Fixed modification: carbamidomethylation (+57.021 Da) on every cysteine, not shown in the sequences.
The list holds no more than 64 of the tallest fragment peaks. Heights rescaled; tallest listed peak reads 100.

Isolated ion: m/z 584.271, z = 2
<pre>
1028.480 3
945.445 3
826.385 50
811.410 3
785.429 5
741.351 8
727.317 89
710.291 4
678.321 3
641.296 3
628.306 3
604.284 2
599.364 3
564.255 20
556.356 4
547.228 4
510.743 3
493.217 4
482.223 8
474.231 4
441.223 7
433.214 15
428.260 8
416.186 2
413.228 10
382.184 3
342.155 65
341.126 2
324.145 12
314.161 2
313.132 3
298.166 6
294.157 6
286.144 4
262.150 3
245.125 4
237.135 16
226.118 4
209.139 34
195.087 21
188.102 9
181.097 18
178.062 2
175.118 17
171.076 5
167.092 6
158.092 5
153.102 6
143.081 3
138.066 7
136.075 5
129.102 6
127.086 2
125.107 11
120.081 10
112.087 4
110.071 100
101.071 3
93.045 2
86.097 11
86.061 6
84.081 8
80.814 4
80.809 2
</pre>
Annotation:
| m/z | ion |
|---|---|
| 175.118 | y1 |
| 262.150 | y2 |
| 433.214 | y4 |
| 564.255 | y5 |
| 727.317 | y6 |
| 826.385 | y7 |
| 482.223 | y8++ |
| 342.155 | b3 |
| 441.223 | b4 |
| 604.284 | b5 |
| 158.092 | y1-NH3 |
| 245.125 | y2-NH3 |
| 416.186 | y4-NH3 |
| 547.228 | y5-NH3 |
| 710.291 | y6-NH3 |
| 324.145 | b3-H2O |
| 314.161 | a3 |
| 413.228 | a4 |
| 167.092 | int GH-CO |
| 195.087 | int GH |
| 209.139 | int HV-CO |
| 237.135 | int HV |
| 294.157 | int GHV |
| 110.071 | imm. H |
| 112.087 | imm. R-NH3 |
| 120.081 | imm. F |
| 136.075 | imm. Y |
Candidate: FGHVYMGNSR
Reliability: 0.99
Molecular formula: C51H74N16O14S | Theoretical neutral mass: 1166.5291 Da | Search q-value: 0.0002 | Species: Homo sapiens | Measured neutral mass: 1166.527 Da

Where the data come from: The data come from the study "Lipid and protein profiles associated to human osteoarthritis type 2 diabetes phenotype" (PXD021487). Sample organism: Homo sapiens. Enzyme: trypsin. Instrument: Q Exactive, HCD.